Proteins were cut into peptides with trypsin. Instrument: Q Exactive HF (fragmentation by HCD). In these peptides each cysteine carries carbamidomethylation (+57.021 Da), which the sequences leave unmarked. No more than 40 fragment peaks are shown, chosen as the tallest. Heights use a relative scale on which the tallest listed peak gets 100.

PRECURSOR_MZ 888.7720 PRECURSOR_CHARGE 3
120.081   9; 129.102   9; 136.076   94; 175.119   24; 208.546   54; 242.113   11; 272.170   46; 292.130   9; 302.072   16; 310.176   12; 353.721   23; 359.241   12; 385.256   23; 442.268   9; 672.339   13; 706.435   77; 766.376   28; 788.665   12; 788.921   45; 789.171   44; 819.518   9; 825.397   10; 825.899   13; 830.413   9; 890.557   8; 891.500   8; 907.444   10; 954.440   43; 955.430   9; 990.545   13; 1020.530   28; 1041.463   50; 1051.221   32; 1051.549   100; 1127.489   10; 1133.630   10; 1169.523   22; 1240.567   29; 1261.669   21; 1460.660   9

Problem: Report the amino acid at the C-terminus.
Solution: R, arginine.

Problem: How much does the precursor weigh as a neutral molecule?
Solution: Taking the proton mass 1.00728 off the m/z and then multiplying by 3 gives 2663.294 Da.

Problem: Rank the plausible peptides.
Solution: KDVVSYNTIIAGYAQSGMYEDALR (very strong, 99%)

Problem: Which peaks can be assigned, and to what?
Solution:
imm(Y)	136.076
y1	175.119
int. AGY	292.130
y3	359.241
b4	442.268
y6	766.376
b8	907.444
y8	954.440
b9	1020.530
y9	1041.463
b10	1133.630
y10	1169.523
y11	1240.567
b12	1261.669
y13	1460.660

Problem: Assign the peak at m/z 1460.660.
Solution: m/z 1460.660 corresponds to y13, i.e. the last 13 residues (GYAQSGMYEDALR), charge 1+.

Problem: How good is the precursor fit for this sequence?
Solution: Using the theoretical m/z of 888.7706, one obtains an error of +1.5 ppm.

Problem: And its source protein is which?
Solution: Putative pentatricopeptide repeat-containing protein At3g23330 (PCMP-H32, Q9LW63), residues 205 to 228 (other genes whose proteins hold it: 4).

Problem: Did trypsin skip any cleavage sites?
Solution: Missed after K1; count 1.